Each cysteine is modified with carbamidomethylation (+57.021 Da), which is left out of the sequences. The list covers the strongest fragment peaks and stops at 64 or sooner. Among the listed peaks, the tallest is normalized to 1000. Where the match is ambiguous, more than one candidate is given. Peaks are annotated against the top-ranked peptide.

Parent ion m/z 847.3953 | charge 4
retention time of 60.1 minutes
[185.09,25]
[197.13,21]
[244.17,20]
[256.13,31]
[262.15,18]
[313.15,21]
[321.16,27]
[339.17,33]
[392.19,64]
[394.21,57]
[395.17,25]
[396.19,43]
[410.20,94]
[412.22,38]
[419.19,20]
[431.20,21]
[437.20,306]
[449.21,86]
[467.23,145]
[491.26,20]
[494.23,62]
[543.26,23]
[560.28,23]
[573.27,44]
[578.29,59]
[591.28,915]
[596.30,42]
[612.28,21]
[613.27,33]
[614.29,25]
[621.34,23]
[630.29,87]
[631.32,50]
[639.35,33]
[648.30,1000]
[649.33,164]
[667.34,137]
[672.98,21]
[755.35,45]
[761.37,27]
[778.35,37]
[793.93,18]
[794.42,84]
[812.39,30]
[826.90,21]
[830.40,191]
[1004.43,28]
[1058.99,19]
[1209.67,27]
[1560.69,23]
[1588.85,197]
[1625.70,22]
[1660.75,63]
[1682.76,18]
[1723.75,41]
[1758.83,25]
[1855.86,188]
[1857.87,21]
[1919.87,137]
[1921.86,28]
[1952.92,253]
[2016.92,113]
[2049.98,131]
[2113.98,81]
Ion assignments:
* 244.17 = y2
* 395.17 = b3
* 672.98 = y16(3+)
* 761.37 = y19(3+)
* 778.35 = b7
* 1004.43 = b9
* 1560.69 = y12-CH4SO
* 1723.75 = y13
* 1758.83 = y14-CH4SO
* 1919.87 = y15
* 1952.92 = y16-CH4SO
* 2016.92 = y16
* 2049.98 = y17-CH4SO
* 2113.98 = y17
Possible peptides: {"EQHPTQGPETPAPPPVVICQRPVM[+15.9949]CCCPK": "probable, 90%"}
Modifications: oxidation on M24; Chemical formula: C142H228N42O44S5; Calculated mass: 3385.5498 Da; Precursor error: +0.7 ppm; Matched intensity: 17%; From protein: Uncharacterized protein (g.15511, A0A1B6GPT9)

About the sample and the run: Recorded for this sample: organism: Cuerna striata; material: spermatostyles (pooled from several males); extract: SDS-PAGE gel slice, in-gel tryptic digest; fraction: gel slice 3. Digestion protease: trypsin. Measurements were performed with Orbitrap Fusion Lumos as the instrument.